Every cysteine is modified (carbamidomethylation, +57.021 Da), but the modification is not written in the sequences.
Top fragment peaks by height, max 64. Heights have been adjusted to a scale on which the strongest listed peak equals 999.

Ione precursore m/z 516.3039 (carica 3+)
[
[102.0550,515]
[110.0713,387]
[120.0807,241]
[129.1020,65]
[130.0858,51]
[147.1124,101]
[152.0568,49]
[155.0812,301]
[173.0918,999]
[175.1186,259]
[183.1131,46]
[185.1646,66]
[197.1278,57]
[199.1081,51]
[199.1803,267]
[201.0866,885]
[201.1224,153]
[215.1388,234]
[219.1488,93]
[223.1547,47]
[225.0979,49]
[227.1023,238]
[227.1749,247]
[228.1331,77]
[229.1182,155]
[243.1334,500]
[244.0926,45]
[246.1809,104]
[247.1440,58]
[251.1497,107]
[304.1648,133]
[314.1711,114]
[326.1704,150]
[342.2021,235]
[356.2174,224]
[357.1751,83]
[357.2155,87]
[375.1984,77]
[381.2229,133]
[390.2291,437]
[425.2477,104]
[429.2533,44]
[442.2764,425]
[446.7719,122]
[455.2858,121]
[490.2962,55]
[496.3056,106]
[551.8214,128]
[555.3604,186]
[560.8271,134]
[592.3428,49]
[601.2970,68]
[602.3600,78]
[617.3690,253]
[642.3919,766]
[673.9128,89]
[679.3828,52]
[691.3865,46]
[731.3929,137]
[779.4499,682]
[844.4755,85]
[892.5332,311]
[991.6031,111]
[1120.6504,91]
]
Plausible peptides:
1. AEILEVLHSLPAVR [99%]
Modifications: none; Molecular formula: C70H119N19O20; Theoretical neutral mass: 1545.8879 Da; Precursor mass error: +1.3 ppm; Intensity explained: 78%; Protein match: 26S proteasome non-ATPase regulatory subunit 6 (PSMD6, Q15008); Protein positions: 244-257; Protein's organism: Homo sapiens; Stretches of unproven order: A1-E2, P11-V13
Labelled peaks:
[
[102.0550,515] <imm. E>
[110.0713,387] <imm. H>
[120.0807,241] <unknown>
[129.1020,65] <unknown>
[130.0858,51] <unknown>
[147.1124,101] <unknown>
[152.0568,49] <unknown>
[155.0812,301] <unknown>
[173.0918,999] <a(2)>
[175.1186,259] <y(1)>
[183.1131,46] <SL-H2O internal>
[185.1646,66] <unknown>
[197.1278,57] <unknown>
[199.1081,51] <unknown>
[199.1803,267] <IL-CO internal>
[201.0866,885] <b(2)>
[201.1224,153] <SL internal>
[215.1388,234] <EI-CO internal>
[219.1488,93] <unknown>
[223.1547,47] <LH-CO internal>
[225.0979,49] <HS internal>
[227.1023,238] <unknown>
[227.1749,247] <IL internal>
[228.1331,77] <unknown>
[229.1182,155] <EV internal>
[243.1334,500] <EI internal>
[244.0926,45] <unknown>
[246.1809,104] <unknown>
[247.1440,58] <unknown>
[251.1497,107] <LH internal>
[304.1648,133] <unknown>
[314.1711,114] <b(3)>
[326.1704,150] <unknown>
[342.2021,235] <LEV internal>
[356.2174,224] <EIL internal>
[357.1751,83] <unknown>
[357.2155,87] <unknown>
[375.1984,77] <unknown>
[381.2229,133] <y(7)-H2O^2>
[390.2291,437] <y(7)^2>
[425.2477,104] <y(4)-NH3>
[429.2533,44] <unknown>
[442.2764,425] <y(4)>
[446.7719,122] <y(8)^2>
[455.2858,121] <ILEV internal>
[490.2962,55] <unknown>
[496.3056,106] <y(9)^2>
[551.8214,128] <y(10)-H2O^2>
[555.3604,186] <y(5)>
[560.8271,134] <y(10)^2>
[592.3428,49] <unknown>
[601.2970,68] <unknown>
[602.3600,78] <unknown>
[617.3690,253] <y(11)^2>
[642.3919,766] <y(6)>
[673.9128,89] <y(12)^2>
[679.3828,52] <unknown>
[691.3865,46] <unknown>
[731.3929,137] <unknown>
[779.4499,682] <y(7)>
[844.4755,85] <unknown>
[892.5332,311] <y(8)>
[991.6031,111] <y(9)>
[1120.6504,91] <y(10)>
]
Another precursor seems to contribute: VFGAPEVLENLEVK (3+, m/z 515.28): y(1) = 147.1124; y(2) = 246.1809; b(2) = 247.1440; b(3) = 304.1648; b(6) = 601.2970; y(6) = 731.3929; y(7) = 844.4755

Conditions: The sample was prepared from Homo sapiens. Conditions of this sample: run type: fraction series; strain: HCCLM3; material: cells; health: hepatocellular carcinoma; method: Q Exactive, data-dependent LC-MS/MS. The experiment used HCD for fragmentation.